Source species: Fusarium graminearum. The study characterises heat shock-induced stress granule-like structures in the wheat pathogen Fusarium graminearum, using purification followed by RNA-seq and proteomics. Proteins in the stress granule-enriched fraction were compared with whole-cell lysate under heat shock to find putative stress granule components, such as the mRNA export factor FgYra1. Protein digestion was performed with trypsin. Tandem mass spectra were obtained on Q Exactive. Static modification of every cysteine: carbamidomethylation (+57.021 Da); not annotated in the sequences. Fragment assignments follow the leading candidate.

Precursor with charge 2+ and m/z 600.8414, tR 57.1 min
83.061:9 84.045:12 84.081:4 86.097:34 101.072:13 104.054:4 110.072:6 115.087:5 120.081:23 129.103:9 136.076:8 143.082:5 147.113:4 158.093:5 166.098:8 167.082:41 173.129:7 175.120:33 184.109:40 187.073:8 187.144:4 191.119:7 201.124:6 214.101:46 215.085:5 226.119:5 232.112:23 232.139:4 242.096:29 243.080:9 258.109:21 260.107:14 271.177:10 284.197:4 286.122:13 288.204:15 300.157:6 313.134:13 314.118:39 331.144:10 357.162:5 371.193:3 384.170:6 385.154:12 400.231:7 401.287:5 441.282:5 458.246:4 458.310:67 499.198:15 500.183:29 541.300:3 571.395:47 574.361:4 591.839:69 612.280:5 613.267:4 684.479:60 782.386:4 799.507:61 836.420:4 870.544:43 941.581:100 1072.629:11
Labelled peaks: 84.045: imm(Q-17), 86.097: imm(L/I), 101.072: a1, 104.054: imm(M), 115.087: internal AA-28, 143.082: internal AA, 158.093: y1-17, 175.120: y1, 187.073: internal AD, 232.112: a2, 242.096: b2-18, 243.080: b2-17, 258.109: internal AAD, 260.107: b2, 271.177: y2-17, 284.197: internal LIG, 288.204: y2, 300.157: internal ADL, 313.134: b3-18, 314.118: b3-17, 331.144: b3, 371.193: internal AADL, 384.170: b4-18, 385.154: b4-17, 401.287: y3, 441.282: y4-17, 458.310: y4, 499.198: b5-18, 500.183: b5-17, 571.395: y5, 591.839: prec-18(2+), 612.280: b6-18, 613.267: b6-17, 684.479: y6, 782.386: b8-18, 799.507: y7, 870.544: y8, 941.581: y9, 1072.629: y10
Candidate: QMAADLIGILR
Reliability: 0.99
Other contenders: nothing close
Modifications: none
Calculated monoisotopic mass: 1199.6696 Da
Precursor error: -1.1 ppm
Matched intensity: 76%
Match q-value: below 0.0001
Taxon: Gibberella zeae
Residues the ladder does not order: none